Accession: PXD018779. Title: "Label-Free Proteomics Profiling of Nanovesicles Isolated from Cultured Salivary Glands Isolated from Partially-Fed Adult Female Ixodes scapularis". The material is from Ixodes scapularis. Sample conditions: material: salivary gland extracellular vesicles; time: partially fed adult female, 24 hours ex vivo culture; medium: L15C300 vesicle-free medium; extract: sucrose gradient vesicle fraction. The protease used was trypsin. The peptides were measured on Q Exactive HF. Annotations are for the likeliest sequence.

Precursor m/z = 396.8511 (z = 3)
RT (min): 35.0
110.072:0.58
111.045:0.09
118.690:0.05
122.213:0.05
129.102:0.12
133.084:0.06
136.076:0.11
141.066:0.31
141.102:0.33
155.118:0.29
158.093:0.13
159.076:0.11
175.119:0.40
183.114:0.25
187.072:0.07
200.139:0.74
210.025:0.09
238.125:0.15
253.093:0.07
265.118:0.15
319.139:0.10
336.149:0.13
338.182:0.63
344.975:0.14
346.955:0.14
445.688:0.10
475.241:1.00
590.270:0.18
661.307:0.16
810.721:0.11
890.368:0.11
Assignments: imm. H 110.072 | imm. Y 136.076 | y1-NH3 158.093 | AD-CO internal 159.076 | y1 175.119 | AD internal 187.072 | a2 200.139 | y3²⁺ 238.125 | DH internal 253.093 | y2 338.182 | y7²⁺ 445.688 | y3 475.241 | y4 590.270 | y5 661.307 | y7 890.368
ID: NIADNADHYR
Chance of being right: 0.99
Elemental formula: C49H73N17O18 | Monoisotopic mass: 1187.5319 Da | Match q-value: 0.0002 | Precursor neutral mass: 1187.531 Da